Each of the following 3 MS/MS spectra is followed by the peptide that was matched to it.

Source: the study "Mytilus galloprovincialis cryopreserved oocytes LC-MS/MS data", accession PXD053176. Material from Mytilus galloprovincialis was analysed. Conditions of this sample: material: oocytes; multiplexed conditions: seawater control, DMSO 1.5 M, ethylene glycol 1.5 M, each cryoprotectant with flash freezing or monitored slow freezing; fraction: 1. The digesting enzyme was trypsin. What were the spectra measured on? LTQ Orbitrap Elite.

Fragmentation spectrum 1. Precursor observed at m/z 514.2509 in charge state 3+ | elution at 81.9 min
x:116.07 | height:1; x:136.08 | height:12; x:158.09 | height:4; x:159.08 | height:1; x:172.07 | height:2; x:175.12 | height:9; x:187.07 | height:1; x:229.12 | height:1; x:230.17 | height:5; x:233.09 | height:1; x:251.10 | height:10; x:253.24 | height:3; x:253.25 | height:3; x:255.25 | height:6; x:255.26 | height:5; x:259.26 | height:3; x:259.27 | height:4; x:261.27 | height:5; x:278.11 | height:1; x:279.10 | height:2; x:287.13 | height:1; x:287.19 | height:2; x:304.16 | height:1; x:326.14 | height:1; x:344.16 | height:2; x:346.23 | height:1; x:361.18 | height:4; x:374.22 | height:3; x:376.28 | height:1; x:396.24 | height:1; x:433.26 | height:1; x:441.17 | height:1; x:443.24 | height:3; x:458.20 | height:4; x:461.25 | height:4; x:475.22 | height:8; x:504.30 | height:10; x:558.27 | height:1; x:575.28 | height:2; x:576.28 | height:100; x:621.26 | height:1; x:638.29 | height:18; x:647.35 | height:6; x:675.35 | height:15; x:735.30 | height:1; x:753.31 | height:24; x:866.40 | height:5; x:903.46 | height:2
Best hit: (tmt)-GSSDVIDYNGER (near certain)
PTMs: a TMT 6/10/11-plex tag on the N-terminus
Mass error: -3.8 ppm
Bond coverage: 11 of 11
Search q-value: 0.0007
Measured neutral mass: 1539.731 Da
Identified fragments: {"136.08": "Imm-Y", "158.09": "y1-NH3", "159.08": "int. GE-CO", "172.07": "int. NG", "175.12": "y1", "187.07": "int. GE", "229.12": "int. ID", "230.17": "whole tag", "251.10": "int. DY-CO", "278.11": "int. YN", "279.10": "int. DY", "287.13": "y2-NH3", "287.19": "b1", "304.16": "y2", "344.16": "y3-NH3", "346.23": "a2", "361.18": "y3", "374.22": "b2", "433.26": "a3", "443.24": "b3-H2O", "458.20": "y4-NH3", "461.25": "b3", "475.22": "y4", "558.27": "b4-H2O", "576.28": "b4", "621.26": "y5-NH3", "638.29": "y5", "647.35": "a5", "675.35": "b5", "735.30": "y6-H2O", "753.31": "y6", "866.40": "y7", "903.46": "b7"}

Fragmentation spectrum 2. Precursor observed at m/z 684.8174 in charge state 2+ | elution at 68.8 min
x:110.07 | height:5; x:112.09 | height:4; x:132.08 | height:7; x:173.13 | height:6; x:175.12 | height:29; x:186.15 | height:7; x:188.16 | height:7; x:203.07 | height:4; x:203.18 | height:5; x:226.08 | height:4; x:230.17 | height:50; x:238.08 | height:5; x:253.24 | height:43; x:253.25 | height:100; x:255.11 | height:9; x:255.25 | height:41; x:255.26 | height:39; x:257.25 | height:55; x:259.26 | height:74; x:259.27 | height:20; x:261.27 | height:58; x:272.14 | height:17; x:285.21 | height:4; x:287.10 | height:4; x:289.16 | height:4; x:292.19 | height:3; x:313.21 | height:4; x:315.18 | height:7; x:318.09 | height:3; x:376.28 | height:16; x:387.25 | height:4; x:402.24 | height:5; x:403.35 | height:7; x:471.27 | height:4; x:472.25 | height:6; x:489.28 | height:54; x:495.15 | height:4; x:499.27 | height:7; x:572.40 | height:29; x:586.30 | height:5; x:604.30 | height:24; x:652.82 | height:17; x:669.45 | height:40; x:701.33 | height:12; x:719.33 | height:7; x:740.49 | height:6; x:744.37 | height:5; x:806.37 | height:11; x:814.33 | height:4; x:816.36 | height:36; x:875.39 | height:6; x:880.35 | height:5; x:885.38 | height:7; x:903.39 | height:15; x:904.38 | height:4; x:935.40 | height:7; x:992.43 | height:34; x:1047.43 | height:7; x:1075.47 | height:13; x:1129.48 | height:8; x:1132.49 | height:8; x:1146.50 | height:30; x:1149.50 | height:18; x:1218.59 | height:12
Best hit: (tmt)-M(ox)GESDDSLNR (near certain)
PTMs: a TMT 6/10/11-plex tag on the N-terminus and oxidation on M1
Mass error: +0.9 ppm
Bond coverage: 9 of 9
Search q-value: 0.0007
Measured neutral mass: 1367.620 Da
Identified fragments: {"112.09": "Imm-R-NH3", "175.12": "y1", "230.17": "whole tag", "272.14": "y2-NH3", "289.16": "y2", "318.09": "int. SDD", "402.24": "y3", "471.27": "y4-H2O", "472.25": "y4-NH3", "489.28": "y4", "499.27": "b3-CH4SO", "586.30": "y5-H2O", "604.30": "y5", "652.82": "p-CH4SO^2+", "701.33": "y6-H2O", "719.33": "y6", "806.37": "y7", "816.36": "b6-CH4SO", "880.35": "b6", "903.39": "b7-CH4SO", "935.40": "y8", "992.43": "y9"}

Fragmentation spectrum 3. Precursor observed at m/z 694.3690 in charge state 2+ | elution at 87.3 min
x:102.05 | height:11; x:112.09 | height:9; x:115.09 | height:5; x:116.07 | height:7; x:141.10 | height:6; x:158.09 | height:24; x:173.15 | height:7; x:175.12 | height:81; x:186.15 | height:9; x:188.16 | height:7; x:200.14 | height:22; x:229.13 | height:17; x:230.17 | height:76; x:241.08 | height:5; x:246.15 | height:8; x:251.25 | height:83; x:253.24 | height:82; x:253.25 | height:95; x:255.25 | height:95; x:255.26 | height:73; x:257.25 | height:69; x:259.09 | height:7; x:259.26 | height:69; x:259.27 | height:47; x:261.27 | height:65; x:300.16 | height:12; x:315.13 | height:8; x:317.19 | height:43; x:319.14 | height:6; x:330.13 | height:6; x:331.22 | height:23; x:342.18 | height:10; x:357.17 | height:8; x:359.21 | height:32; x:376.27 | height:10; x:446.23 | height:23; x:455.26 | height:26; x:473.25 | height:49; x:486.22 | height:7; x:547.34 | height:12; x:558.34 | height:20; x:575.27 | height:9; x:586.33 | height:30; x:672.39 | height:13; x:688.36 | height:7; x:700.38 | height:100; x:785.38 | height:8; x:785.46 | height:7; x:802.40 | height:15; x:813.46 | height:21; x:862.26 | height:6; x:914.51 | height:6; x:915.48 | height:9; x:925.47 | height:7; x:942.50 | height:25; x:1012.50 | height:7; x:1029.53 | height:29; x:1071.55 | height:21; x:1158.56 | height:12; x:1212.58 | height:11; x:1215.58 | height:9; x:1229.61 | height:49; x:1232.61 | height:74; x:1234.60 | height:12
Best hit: (tmt)-ENINIEEAAR (near certain)
PTMs: a TMT 6/10/11-plex tag on the N-terminus
Mass error: -5.1 ppm
Bond coverage: 9 of 9
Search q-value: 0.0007
Measured neutral mass: 1386.723 Da
Identified fragments: {"102.05": "Imm-E", "112.09": "Imm-R-NH3", "158.09": "y1-NH3", "175.12": "y1", "229.13": "y2-NH3", "230.17": "whole tag", "246.15": "y2", "300.16": "y3-NH3", "317.19": "y3", "330.13": "int. EEA", "331.22": "a1", "342.18": "int. NIN", "357.17": "int. NIE", "359.21": "b1", "446.23": "y4", "455.26": "int. NINI", "473.25": "b2", "486.22": "int. NIEE", "558.34": "a3", "575.27": "y5", "586.33": "b3", "672.39": "a4", "688.36": "y6", "700.38": "b4", "785.38": "y7-NH3", "785.46": "a5", "802.40": "y7", "813.46": "b5", "914.51": "a6", "915.48": "y8", "925.47": "b6-NH3", "942.50": "b6", "1012.50": "y9-NH3", "1029.53": "y9", "1071.55": "b7"}